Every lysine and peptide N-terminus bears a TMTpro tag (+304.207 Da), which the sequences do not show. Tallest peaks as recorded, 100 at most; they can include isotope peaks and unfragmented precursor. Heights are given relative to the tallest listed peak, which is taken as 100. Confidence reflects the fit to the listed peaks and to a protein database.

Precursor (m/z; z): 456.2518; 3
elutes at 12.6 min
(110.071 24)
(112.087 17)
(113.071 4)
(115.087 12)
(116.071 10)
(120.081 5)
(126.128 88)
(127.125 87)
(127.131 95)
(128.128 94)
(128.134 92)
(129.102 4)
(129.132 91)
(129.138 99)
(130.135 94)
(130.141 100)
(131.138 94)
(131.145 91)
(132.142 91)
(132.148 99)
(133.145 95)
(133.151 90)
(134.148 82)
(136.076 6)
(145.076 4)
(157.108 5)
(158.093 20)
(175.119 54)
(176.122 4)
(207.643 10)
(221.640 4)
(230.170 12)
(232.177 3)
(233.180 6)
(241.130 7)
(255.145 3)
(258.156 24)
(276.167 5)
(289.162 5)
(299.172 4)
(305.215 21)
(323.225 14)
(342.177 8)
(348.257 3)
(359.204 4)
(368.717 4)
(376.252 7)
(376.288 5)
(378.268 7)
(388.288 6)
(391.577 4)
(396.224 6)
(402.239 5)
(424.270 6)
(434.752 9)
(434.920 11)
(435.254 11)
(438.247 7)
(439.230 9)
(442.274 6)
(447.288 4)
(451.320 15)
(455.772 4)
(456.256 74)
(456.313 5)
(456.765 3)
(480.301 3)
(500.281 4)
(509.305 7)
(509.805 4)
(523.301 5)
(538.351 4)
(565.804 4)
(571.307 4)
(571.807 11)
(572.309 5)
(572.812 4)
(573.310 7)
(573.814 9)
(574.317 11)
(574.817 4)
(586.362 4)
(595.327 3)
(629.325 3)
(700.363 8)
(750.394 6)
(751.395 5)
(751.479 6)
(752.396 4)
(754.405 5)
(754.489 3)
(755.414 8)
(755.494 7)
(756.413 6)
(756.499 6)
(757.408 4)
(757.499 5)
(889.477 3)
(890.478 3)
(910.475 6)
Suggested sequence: AARAELEM(+15.99)R
Assignment confidence: 99%
PTMs: oxidation on M8; Monoisotopic mass: 1365.7359 Da; Protein match: Nuclear mitotic apparatus protein 1 (NUMA1, Q14980); Species: Homo sapiens; Measured neutral mass: 1365.734 Da
Annotated peaks: 112.087: immonium R-NH3, 126.128: reporter, 127.125: reporter, 127.131: reporter, 128.128: reporter, 128.134: reporter, 129.132: reporter, 129.138: reporter, 130.135: reporter, 130.141: reporter, 131.138: reporter, 131.145: reporter, 132.142: reporter, 132.148: reporter, 133.145: reporter, 133.151: reporter, 134.148: reporter, 157.108: y1-H2O, 158.093: y1-NH3, 175.119: y1, 176.122: y1 M+1, 258.156: y2-CH4SO, 305.215: cleaved tag, 348.257: a1, 376.252: b1, 402.239: b5 2+, 434.920: precursor-CH4SO 3+, 435.254: precursor-CH4SO 3+ M+1, 447.288: b2, 456.256: precursor 3+, 500.281: y4-CH4SO, 523.301: b7 2+, 586.362: b3-NH3, 629.325: y5-CH4SO, 700.363: y6-CH4SO

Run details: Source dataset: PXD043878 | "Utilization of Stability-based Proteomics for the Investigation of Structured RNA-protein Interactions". Derived from Homo sapiens. Sample details: strain: LNCaP; material: nuclear lysate. Digestion of the proteins employed trypsin. MS2 spectra: HCD, acquired on Orbitrap Exploris 480.